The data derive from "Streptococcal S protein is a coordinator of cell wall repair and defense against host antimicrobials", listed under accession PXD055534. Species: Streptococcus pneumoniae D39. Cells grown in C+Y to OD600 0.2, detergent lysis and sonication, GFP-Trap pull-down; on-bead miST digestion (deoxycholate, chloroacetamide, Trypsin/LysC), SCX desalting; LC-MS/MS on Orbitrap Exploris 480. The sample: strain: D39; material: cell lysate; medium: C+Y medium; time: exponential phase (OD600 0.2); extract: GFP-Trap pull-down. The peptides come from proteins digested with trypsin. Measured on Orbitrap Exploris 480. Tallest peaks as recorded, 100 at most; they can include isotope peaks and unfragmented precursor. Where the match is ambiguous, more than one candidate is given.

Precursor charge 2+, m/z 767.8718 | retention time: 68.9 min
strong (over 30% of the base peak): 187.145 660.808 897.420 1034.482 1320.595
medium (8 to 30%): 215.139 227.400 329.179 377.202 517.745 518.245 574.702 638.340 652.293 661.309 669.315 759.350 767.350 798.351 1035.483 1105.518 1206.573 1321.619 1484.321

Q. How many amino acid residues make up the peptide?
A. Residues: 13.

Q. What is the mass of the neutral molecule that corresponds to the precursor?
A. 1533.729 Da, where the mass equals 2 times (m/z − 1.00728).

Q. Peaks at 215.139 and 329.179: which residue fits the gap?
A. Observed 114.040, residue mass 114.043, matched to asparagine (N).

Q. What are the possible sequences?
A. TINTAHVEYETEK, almost certain

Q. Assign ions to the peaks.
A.
m/z 187.145: a2
m/z 215.139: b2
m/z 329.179: b3
m/z 377.202: y3
m/z 517.745: y8++
m/z 518.245: y8++ 13C
m/z 652.293: y5-NH3
m/z 660.808: y11++
m/z 661.309: y11++ 13C
m/z 669.315: y5
m/z 759.350: parent-NH3++
m/z 798.351: y6
m/z 897.420: y7
m/z 1034.482: y8
m/z 1035.483: y8 13C
m/z 1105.518: y9
m/z 1206.573: y10
m/z 1320.595: y11

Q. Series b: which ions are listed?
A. b2 and b3.

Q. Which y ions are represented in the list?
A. y3, y5, y6, y7, y8, y9, y10 and y11.